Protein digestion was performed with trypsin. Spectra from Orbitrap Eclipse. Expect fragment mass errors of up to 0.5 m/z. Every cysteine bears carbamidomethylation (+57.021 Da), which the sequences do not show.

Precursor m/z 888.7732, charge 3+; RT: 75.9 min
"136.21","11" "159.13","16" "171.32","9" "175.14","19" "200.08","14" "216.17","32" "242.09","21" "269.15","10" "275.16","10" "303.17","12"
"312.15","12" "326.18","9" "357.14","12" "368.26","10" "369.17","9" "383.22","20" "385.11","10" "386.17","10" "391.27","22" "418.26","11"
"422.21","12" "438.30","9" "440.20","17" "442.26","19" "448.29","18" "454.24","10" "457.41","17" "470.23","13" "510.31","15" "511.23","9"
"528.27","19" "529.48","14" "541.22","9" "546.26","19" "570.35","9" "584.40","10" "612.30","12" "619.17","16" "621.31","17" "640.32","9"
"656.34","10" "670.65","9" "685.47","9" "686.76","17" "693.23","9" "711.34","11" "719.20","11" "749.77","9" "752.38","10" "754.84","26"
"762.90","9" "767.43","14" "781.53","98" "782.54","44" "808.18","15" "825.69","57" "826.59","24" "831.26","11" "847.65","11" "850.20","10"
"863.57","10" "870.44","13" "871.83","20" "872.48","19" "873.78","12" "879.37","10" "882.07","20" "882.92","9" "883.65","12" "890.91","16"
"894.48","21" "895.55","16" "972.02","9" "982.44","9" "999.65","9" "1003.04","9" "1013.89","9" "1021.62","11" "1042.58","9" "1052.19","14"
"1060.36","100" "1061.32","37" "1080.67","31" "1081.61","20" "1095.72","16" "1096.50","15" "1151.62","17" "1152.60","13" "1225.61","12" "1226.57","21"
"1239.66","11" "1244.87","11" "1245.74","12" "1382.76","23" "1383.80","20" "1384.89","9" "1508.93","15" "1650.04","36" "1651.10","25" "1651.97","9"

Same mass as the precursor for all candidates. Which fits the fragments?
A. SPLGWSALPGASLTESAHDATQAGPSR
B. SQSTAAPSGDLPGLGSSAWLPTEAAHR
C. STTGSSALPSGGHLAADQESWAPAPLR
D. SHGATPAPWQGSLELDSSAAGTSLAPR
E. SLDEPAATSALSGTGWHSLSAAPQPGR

Option B, SQSTAAPSGDLPGLGSSAWLPTEAAHR. Number of matched b and y ions: 5 for A, 20 for B, 8 for C, 10 for D and 5 for E.

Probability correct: 0.99
Interpreted peaks:
* 159.13 = imm W
* 175.14 = y1
* 216.17 = b2
* 275.16 = a3
* 303.17 = b3
* 312.15 = y2
* 383.22 = y3
* 454.24 = y4
* 528.27 = b6-H2O
* 546.26 = b6
* 670.65 = b15(2+)
* 781.53 = y7
* 782.54 = y7 M+1
* 825.69 = y16(2+)
* 882.07 = y17(2+)
* 894.48 = y8
* 1060.36 = y21(2+)
* 1080.67 = y9
* 1081.61 = y9 M+1
* 1095.72 = y22(2+)
* 1151.62 = y10
* 1152.60 = y10 M+1
* 1245.74 = b26(2+)
* 1382.76 = y13
* 1383.80 = y13 M+1
* 1650.04 = y16
* 1651.10 = y16 M+1